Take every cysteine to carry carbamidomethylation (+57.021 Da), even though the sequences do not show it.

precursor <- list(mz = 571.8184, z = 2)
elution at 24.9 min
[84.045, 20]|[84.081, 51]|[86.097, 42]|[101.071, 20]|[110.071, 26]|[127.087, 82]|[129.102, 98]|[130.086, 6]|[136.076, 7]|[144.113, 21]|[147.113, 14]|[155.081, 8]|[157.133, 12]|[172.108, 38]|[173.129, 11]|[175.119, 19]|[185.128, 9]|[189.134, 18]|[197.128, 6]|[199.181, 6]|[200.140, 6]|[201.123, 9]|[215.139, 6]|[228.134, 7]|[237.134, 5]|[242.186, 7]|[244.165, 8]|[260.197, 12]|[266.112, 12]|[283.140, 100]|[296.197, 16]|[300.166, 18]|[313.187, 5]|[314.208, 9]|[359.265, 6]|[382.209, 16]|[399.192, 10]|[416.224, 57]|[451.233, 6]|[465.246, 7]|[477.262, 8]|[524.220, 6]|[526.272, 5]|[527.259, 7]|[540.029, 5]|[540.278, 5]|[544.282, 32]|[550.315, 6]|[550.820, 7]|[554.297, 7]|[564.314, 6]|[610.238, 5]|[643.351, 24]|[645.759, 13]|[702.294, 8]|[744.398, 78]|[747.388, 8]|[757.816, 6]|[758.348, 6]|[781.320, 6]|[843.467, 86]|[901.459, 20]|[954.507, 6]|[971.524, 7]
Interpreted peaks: 175.119 is y1 +R, 416.224 is y4 +PGS, 544.282 is y5 +Q, 643.351 is y6 +V, 744.398 is y7 +T, 843.467 is y8 +V, 971.524 is y9 +Q, 172.108 is b1 +[Carbamyl]-K, 300.166 is b2 +Q, 526.272 is y5-H2O, 527.259 is y5-NH3, 477.262 is y9-H2O++, 283.140 is b2-NH3, 382.209 is b3-NH3, 144.113 is a1, 127.087 is int. PG-CO, 155.081 is int. PG, 173.129 is int. VT-CO, 200.140 is int. QV-CO, 201.123 is int. VT, 228.134 is int. QV, 84.045 is imm Q-NH3, 84.081 is imm K-NH3, 101.071 is imm Q
Best hit: [Carbamyl]-KQVTVQPGSR
ID confidence: confident, 99%
Mods: carbamylation on the N-terminus; Error: +1.6 ppm; Cleavages seen: 7 of 9; Precursor neutral mass: 1141.622 Da; Residues whose order the peaks leave open: P7-S9

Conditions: Taxonomy: Homo sapiens. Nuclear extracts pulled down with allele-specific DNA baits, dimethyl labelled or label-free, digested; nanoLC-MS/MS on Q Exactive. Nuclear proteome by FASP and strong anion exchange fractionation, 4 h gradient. Experimental condition: strain: LoVo. The sample was digested using trypsin. The peptide ions were fragmented by HCD.